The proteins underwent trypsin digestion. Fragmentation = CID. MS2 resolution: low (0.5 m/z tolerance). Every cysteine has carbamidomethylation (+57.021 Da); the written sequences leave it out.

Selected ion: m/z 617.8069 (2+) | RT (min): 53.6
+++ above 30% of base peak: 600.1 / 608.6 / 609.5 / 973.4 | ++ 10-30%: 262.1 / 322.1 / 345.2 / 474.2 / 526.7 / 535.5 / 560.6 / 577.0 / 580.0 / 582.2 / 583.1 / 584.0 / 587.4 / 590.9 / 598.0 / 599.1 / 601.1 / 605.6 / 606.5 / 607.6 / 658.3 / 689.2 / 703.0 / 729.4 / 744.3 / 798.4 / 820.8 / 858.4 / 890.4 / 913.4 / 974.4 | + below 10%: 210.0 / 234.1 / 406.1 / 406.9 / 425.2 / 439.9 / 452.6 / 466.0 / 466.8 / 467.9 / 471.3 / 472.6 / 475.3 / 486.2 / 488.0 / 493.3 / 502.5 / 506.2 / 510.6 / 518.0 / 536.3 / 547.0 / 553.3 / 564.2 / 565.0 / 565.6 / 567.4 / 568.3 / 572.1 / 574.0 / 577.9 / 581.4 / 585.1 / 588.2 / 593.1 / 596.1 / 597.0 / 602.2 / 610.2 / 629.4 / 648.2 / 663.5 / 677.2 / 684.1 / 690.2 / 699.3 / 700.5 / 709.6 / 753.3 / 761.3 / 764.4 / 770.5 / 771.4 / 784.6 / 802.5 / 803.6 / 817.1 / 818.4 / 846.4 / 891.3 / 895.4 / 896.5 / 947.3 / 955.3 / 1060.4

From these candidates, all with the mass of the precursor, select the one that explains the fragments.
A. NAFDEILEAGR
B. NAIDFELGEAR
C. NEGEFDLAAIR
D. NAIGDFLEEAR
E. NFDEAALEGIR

The answer is E.

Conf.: firm, 99%
Fragment assignments:
* 234.1 = a2
* 262.1 = b2
* 345.2 = y3
* 474.2 = y4
* 475.3 = y4 iso1
* 506.2 = b4
* 587.4 = y5
* 588.2 = y5 iso1
* 608.6 = p-H2O++
* 648.2 = b6
* 658.3 = y6
* 729.4 = y7
* 744.3 = b7-NH3
* 761.3 = b7
* 858.4 = y8
* 890.4 = b8
* 891.3 = b8 iso1
* 947.3 = b9
* 973.4 = y9
* 974.4 = y9 iso1
* 1060.4 = b10